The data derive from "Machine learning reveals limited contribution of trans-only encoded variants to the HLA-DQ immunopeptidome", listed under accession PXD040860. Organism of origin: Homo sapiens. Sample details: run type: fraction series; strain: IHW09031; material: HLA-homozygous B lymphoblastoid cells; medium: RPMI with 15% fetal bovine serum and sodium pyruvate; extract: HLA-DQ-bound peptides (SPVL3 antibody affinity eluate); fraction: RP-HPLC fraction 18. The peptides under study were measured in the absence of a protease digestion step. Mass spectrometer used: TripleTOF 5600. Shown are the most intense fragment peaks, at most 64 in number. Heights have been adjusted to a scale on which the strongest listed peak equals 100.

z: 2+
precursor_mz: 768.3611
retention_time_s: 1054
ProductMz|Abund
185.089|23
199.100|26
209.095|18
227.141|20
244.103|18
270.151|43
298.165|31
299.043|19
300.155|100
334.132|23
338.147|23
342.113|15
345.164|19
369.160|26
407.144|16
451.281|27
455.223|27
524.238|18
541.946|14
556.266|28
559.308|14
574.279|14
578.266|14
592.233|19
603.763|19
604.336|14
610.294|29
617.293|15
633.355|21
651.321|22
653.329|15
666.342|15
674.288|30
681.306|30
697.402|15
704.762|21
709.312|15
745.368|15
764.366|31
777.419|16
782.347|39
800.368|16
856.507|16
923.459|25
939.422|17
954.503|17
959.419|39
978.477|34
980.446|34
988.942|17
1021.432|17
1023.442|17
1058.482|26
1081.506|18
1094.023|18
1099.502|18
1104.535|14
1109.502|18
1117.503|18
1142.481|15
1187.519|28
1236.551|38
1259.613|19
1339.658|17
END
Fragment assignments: 185.089: y2-H2O; 300.155: y3; 338.147: b3-H2O; 455.223: b4; 556.266: b5; 653.329: b6; 681.306: int(PEPEVE); 764.366: b7-H2O; 782.347: b7; 980.446: y9; 1081.506: y10; 1236.551: b11; 1259.613: y12-H2O
Suggested sequence: EEPVTPEPEVEPPS
How sure: 0.90
Also possible: none close
Modifications: none
Monoisotopic mass: 1534.7039 Da
Precursor mass error: +2.4 ppm
Matched intensity: 29%
Order not shown by the fragments: E1-V4, P8-E11, P12-S14